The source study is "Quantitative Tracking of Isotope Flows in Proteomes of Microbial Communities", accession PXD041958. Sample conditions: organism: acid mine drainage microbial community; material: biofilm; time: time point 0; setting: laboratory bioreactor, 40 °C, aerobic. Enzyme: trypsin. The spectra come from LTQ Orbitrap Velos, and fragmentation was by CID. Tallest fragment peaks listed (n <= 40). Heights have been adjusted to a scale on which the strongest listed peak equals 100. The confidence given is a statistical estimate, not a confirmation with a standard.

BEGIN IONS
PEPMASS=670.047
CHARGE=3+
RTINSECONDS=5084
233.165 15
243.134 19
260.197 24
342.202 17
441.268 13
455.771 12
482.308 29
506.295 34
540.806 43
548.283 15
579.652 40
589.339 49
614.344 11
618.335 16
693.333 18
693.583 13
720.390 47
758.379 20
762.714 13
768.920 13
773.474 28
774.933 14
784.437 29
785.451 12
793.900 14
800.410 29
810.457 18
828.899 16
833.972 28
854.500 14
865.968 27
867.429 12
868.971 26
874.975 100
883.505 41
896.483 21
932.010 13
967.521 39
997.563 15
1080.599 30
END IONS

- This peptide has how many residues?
  Length: 18 residues.

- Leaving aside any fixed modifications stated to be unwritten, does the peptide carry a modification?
  No, none.

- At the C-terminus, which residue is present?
  Lysine, symbol K.

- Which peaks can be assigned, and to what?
  b2 243.13
y2 260.20
b3 342.20
b4 441.27
y8 2+ 455.77
y9 2+ 506.30
b10-H2O 2+ 540.81
y16 3+ 589.34
b11 2+ 618.34
y13 2+ 720.39
y7 773.47
b14 2+ 774.93
y14 2+ 784.44
b15 2+ 810.46
y15 2+ 833.97
b16-H2O 2+ 865.97
b16 2+ 874.98
y16 2+ 883.51
b9 997.56
b10-H2O 1080.60

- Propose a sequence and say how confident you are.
  LEVVKGLEETHSLLAEIK (confidence 99%)